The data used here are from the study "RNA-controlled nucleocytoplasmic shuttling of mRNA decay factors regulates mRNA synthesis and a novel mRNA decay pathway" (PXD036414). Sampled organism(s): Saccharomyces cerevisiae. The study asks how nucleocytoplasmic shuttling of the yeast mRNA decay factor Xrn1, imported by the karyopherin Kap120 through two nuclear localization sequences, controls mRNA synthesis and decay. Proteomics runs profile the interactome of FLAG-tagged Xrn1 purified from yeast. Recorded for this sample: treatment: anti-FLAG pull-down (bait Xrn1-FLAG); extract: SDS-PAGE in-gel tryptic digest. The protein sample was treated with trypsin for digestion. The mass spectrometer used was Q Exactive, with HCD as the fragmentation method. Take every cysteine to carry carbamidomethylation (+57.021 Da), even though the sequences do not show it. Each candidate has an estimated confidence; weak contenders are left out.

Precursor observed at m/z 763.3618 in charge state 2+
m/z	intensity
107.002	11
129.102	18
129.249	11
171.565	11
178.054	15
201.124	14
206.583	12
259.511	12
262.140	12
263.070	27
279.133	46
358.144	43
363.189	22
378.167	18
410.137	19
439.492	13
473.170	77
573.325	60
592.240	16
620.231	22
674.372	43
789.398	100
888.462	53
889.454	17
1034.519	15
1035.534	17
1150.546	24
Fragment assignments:
y_2: 262.140
y_3: 363.189
y_5: 573.325
y_6: 674.372
y_7: 789.398
y_8: 888.462
y_9: 1035.534
y_1-H2O: 129.102
b_3-H2O: 358.144
b_4-H2O: 473.170
b_5-H2O: 620.231
a_2: 201.124
M(ox)D internal: 263.070
M(ox)DF internal: 410.137
First choice: EVM(ox)DFVN(deam)TPLTDK
Match confidence: very high, 99%
PTMs: oxidation on M3 and deamidation on N7 | Molecular formula: C66H104N14O25S | Theoretical neutral mass: 1524.7018 Da | Explained intensity: 71% | Backbone bonds with an ion: 7 of 12 | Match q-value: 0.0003 | Protein: RNA polymerase-associated protein RTF1 (RTF1, P53064) | Residues: 364-376 | Observed mass: 1524.709 Da